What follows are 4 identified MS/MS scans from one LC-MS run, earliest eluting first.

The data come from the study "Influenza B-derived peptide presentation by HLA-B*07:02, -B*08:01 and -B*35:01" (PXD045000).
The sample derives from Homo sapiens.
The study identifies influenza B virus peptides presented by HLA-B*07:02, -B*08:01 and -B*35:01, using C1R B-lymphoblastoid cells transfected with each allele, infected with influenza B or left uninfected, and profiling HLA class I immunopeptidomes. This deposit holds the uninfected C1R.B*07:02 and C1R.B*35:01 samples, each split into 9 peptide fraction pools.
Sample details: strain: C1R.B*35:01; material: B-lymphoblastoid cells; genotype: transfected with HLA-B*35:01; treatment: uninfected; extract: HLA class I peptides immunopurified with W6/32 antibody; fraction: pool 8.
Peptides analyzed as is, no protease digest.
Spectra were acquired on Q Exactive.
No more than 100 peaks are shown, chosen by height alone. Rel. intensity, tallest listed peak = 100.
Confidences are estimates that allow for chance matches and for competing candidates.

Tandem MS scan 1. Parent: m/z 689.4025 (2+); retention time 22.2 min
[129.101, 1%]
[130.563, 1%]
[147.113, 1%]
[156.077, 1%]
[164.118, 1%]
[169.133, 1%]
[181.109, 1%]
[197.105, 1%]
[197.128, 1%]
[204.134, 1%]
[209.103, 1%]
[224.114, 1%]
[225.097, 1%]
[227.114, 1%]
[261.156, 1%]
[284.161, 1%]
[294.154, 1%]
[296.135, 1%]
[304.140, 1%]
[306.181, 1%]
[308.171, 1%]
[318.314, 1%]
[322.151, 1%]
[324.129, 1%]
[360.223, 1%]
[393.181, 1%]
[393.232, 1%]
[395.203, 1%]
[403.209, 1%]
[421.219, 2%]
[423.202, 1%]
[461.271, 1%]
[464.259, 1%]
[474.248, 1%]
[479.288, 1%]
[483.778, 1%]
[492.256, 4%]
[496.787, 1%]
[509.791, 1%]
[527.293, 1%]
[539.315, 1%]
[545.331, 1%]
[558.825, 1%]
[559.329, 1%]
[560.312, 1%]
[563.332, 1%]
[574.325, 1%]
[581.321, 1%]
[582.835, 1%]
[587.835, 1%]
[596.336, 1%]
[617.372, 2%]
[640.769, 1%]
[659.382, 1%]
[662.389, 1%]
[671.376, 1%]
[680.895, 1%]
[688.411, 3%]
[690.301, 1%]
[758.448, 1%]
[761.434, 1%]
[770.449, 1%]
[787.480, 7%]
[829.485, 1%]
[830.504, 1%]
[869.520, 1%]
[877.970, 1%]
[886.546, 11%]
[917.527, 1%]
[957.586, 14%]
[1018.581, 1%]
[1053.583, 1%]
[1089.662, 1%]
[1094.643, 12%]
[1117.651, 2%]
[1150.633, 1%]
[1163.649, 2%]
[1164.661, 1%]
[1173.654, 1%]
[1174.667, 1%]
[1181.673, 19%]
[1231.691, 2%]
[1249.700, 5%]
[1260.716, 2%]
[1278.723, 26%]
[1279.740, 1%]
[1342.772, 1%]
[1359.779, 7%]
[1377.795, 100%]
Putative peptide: VPSHAVVARTVGGK
Probability correct: 0.99
Modified residues: none
Fragment annotation:
- parent+, 1377.795
- y13+, 1278.723
- y12+, 1181.673
- y10+, 957.586
- y11+, 1094.643
- y9+, 886.546
- y8+, 787.480
- b5+, 492.256
- y13-H2O+, 1260.716
- b13+, 1231.691
- b4+, 421.219
- b11+, 1117.651
- y6+, 617.372
- a2+, 169.133
- y3+, 261.156
- b2+, 197.128
- a5+, 464.259
- internal-PSH, 322.151
- internal-SH, 225.097
- b11++, 559.329
- b4-H2O+, 403.209
- internal-SHA, 296.135
- internal-PSH-H2O, 304.140
- y4+, 360.223
- internal-HA, 209.103
- b10++, 509.791
- b8+, 761.434
- b3+, 284.161
- y5+, 461.271
- b9+, 917.527
- y9-NH3+, 869.520
- y2+, 204.134
- y1-H2O+, 129.101
- b10+, 1018.581
- y8-NH3+, 770.449
- internal-SHAV, 395.203
- internal-HA-CO, 181.109
- b5-H2O+, 474.248
- internal-HAV, 308.171
- y11-NH3++, 539.315
- y1+, 147.113
- b12++, 587.835

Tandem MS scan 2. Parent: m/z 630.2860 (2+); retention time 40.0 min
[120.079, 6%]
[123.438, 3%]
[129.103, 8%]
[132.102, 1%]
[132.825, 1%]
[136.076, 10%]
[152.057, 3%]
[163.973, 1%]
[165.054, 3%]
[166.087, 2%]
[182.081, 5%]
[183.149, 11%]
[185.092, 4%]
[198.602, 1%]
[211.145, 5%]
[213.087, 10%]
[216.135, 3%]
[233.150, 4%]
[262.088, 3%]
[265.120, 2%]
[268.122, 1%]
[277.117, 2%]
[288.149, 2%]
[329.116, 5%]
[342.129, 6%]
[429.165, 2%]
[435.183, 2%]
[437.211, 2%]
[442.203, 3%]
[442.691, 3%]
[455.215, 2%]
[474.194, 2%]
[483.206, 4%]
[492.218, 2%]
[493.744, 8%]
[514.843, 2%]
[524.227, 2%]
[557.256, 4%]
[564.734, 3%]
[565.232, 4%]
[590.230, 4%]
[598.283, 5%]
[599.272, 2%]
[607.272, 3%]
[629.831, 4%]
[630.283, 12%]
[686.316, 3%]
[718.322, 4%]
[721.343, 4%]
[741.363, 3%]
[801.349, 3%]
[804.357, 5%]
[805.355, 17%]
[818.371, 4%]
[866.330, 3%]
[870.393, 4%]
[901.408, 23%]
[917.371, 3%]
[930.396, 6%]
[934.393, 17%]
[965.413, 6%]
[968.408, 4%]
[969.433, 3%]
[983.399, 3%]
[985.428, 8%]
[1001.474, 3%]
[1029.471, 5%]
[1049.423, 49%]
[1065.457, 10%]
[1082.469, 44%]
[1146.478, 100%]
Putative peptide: LPDESKFNM[Oxidation]Y
Probability correct: 0.99
Modified residues: oxidation on M9
Fragment annotation:
- y9+, 1146.478
- y8+, 1049.423
- y7+, 934.393
- y6+, 805.355
- parent++, 630.283
- a2+, 183.149
- imm Y, 136.076
- internal-PD, 213.087
- y8-CH4SO+, 985.428
- internal-PDE, 342.129
- imm F, 120.079
- parent-CH4SO++, 598.283
- b2+, 211.145
- y1+, 182.081
- y2+, 329.116
- internal-PD-CO, 185.092
- y9-NH3++, 565.232
- y5+, 718.322
- y4+, 590.230
- internal-PDESK, 557.256
- internal-NM[Oxidation], 262.088
- y7-NH3+, 917.371
- y9-H2O++, 564.734
- internal-SK, 216.135
- b4+, 455.215
- internal-PDES, 429.165
- y2-CH4SO+, 265.120

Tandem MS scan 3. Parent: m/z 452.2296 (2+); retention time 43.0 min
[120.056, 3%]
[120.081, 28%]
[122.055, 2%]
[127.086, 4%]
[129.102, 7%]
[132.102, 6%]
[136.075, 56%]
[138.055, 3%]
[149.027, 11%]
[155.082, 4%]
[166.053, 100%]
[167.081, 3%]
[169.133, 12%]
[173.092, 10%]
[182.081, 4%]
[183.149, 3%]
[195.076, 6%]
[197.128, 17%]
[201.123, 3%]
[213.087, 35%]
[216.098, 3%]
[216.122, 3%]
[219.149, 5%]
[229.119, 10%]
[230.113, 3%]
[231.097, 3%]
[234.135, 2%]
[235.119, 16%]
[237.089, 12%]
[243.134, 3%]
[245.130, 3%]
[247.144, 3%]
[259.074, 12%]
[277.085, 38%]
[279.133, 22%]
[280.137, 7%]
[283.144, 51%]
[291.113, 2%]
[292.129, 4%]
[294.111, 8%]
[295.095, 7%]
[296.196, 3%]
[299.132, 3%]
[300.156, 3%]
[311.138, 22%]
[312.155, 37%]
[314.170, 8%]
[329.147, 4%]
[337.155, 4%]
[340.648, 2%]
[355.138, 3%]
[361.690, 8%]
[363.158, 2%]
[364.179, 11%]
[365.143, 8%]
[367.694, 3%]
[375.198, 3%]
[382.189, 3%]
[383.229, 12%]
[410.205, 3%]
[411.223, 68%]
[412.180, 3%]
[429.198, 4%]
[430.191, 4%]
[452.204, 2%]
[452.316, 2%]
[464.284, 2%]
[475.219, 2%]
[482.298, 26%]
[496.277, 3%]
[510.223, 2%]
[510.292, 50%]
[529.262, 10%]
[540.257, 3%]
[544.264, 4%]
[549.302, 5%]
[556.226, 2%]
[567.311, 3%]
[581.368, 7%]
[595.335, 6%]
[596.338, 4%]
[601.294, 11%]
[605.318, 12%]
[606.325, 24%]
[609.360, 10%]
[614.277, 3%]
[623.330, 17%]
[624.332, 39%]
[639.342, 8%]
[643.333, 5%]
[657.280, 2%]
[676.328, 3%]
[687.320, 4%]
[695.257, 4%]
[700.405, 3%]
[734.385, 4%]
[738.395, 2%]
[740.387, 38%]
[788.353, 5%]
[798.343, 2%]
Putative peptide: VPVDVVEM[Oxidation]
Probability correct: 0.99
Modified residues: oxidation on M8
Fragment annotation:
- y1+, 166.053
- b4+, 411.223
- b5+, 510.292
- y2-H2O+, 277.085
- internal-PVD, 312.155
- a5+, 482.298
- b2+, 197.128
- a2+, 169.133
- a4+, 383.229
- b6+, 609.360
- internal-VDV, 314.170
- a6+, 581.368
- y2+, 295.095
- y6-CH4SO+, 643.333
- y5-CH4SO+, 544.264
- y2-CH4SO+, 231.097
- b3+, 296.196
- y4-H2O+, 475.219

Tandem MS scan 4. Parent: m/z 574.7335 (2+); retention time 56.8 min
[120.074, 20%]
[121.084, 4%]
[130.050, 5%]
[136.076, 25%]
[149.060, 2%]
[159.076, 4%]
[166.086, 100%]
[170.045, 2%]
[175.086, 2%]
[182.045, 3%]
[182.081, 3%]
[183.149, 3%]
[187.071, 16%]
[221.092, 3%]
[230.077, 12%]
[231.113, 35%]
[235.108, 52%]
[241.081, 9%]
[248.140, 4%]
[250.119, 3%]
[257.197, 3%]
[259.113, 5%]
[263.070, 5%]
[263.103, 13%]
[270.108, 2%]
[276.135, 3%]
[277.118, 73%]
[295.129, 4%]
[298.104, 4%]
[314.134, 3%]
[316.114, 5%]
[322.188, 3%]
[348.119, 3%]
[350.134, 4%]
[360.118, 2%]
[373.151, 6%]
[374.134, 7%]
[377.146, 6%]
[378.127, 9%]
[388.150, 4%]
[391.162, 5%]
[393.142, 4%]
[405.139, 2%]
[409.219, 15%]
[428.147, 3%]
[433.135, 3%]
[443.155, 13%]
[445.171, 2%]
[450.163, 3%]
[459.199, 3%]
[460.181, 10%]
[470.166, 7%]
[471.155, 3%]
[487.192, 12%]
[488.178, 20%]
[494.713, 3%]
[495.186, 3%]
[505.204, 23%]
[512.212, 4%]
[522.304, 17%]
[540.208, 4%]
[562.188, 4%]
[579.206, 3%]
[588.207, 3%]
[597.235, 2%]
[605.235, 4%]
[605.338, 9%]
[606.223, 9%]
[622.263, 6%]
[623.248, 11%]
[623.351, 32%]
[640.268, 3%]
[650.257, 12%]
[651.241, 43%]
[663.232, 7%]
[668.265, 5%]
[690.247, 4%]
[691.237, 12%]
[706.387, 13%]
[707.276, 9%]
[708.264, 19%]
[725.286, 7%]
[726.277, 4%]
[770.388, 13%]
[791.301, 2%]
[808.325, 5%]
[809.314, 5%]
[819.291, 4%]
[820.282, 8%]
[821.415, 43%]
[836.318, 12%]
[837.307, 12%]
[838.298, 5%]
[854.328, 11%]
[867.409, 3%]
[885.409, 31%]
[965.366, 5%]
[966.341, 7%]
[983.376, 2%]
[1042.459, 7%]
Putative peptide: QFDNYGEEF
Probability correct: 0.99
Modified residues: none
Fragment annotation:
- y1+, 166.086
- y2-H2O+, 277.118
- b5-NH3+, 651.241
- imm Y, 136.076
- b4+, 505.204
- b4-NH3+, 488.178
- b6-NH3+, 708.264
- internal-GE, 187.071
- b7-NH3+, 837.307
- b7-H2O+, 836.318
- b5-H2O+, 650.257
- b4-H2O+, 487.192
- internal-DN, 230.077
- b7+, 854.328
- b6-H2O+, 707.276
- b3-NH3+, 374.134
- b8-NH3+, 966.341
- b6+, 725.286
- internal-FDN, 377.146
- b3-H2O+, 373.151
- b5+, 668.265
- internal-GEE, 316.114
- b8-H2O+, 965.366
- b3+, 391.162
- internal-DNY, 393.142
- y2+, 295.129
- internal-GEE-H2O, 298.104
- internal-FDNY, 540.208
- internal-GE-CO, 159.076
- a2+, 248.140
- internal-YGE, 350.134
- b2+, 276.135
- internal-DNYG, 450.163
- a5+, 640.268
- internal-YG, 221.092
- b8+, 983.376
Likely co-fragmented peptide: DFDM[Oxidation]TLSRF [z=2] - b2+ 263.103, y2+ 322.188, b3+ 378.127, y3+ 409.219, y4+ 522.304, y5+ 623.351, y6+ 770.388, y7+ 885.409